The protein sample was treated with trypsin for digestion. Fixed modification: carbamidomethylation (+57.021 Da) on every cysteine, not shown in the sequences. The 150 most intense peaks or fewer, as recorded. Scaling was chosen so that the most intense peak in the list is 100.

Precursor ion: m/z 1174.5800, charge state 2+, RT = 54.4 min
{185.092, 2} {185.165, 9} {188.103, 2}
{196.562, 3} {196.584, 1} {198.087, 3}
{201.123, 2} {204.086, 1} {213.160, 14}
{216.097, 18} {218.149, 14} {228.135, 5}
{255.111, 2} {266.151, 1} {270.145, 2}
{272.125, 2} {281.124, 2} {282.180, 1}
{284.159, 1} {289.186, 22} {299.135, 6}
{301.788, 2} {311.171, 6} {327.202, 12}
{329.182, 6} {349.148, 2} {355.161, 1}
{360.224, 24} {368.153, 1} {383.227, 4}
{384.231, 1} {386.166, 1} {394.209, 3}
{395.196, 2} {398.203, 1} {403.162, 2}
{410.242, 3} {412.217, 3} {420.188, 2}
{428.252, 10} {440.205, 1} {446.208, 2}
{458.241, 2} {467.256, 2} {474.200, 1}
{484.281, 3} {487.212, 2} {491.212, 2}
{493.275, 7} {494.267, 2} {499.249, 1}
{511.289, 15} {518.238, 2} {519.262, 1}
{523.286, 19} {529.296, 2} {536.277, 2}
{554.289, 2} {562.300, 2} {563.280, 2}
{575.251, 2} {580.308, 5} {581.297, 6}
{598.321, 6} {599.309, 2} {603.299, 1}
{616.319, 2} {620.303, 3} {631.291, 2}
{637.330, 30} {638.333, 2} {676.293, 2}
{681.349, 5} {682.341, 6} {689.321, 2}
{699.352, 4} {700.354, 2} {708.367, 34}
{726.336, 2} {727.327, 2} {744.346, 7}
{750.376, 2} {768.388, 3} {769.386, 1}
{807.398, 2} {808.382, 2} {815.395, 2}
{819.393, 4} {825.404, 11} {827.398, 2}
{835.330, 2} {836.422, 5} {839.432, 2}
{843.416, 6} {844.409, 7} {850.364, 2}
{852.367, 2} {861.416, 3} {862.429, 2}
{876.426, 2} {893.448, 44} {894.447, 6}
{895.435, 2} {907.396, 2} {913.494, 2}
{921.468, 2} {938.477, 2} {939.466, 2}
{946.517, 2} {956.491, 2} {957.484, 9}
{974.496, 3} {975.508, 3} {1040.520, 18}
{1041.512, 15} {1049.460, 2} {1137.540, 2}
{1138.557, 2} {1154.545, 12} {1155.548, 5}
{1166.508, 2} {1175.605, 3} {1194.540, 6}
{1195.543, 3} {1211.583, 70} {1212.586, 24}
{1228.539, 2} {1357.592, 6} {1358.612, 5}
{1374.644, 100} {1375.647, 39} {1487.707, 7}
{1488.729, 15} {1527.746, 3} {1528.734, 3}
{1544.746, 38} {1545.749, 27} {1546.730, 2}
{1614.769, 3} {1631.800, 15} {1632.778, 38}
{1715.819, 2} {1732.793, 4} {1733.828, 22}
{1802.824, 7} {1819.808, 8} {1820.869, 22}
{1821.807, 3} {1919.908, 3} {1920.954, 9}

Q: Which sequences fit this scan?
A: VLNTTSTSGIYGNFGQANYAAAK
Certainty: confident, 99%
Alternatives: none

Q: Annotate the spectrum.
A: 218.15 y2, 289.19 y3, 360.22 y4, 523.29 y5, 637.33 y6, 708.37 y7, 836.42 y8, 893.45 y9, 1040.52 y10, 1154.55 y11, 1211.58 y12, 1374.64 y13, 1487.71 y14, 1544.75 y15, 1631.80 y16, 213.16 b2, 327.20 b3, 428.25 b4, 529.30 b5, 616.32 b6, 861.42 b9, 974.50 b10, 201.12 y2-NH3, 620.30 y6-NH3, 819.39 y8-NH3, 876.43 y9-NH3, 1137.54 y11-NH3, 1194.54 y12-NH3, 1357.59 y13-NH3, 1527.75 y15-NH3, 1614.77 y16-NH3, 807.40 y16-H2O^2, 1715.82 y17-NH3, 1802.82 y18-NH3, 410.24 b4-H2O, 511.29 b5-H2O, 598.32 b6-H2O, 599.31 b6-NH3, 843.42 b9-H2O, 844.41 b9-NH3, 956.49 b10-H2O, 957.48 b10-NH3, 185.17 a2, 946.52 a10, 188.10 internal-NT-CO, 198.09 internal-NT-H2O, 216.10 internal-NT, 228.14 internal-LN, 311.17 internal-LNT-H2O, 329.18 internal-LNT, 349.15 internal-ANY, 420.19 internal-ANYA, 638.33 y6 M+1, 894.45 y9 M+1, 975.51 b10 M+1, 1155.55 y11 M+1, 1195.54 y12-NH3 M+1, 1212.59 y12 M+1, 1375.65 y13 M+1, 1545.75 y15 M+1

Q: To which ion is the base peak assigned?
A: Assignment for m/z 1374.644: y13, i.e. the last 13 residues (YGNFGQANYAAAK), charge 1+.